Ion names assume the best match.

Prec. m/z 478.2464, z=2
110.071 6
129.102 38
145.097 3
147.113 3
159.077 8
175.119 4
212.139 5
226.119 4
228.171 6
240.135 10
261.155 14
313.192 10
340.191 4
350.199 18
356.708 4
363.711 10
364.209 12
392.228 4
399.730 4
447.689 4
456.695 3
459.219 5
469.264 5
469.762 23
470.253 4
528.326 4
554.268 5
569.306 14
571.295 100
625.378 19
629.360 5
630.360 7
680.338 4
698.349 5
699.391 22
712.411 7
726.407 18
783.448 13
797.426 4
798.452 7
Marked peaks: {"H immonium": 110.071, "y1-H2O": 129.102, "y1": 147.113, "b2": 159.077, "b3-H2O": 240.135, "y5": 569.306, "y6-H2O": 680.338, "y6": 698.349, "y7": 797.426}
Peptide: GTVEPTHSK
Confidence in the match: 90%
Precursor mass error: +1.2 ppm; Matched intensity: 21%; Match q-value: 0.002; Observed mass: 954.478 Da

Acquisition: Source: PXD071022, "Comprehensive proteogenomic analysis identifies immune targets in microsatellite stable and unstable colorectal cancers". Taxon: Homo sapiens. Sample details: material: primary tumor tissue (colon); clinical group: colorectal adenocarcinoma; extract: HLA class I peptides (W6/32 immunoprecipitation). The peptides were analyzed without enzymatic digestion. The instrument used was Orbitrap Ascend.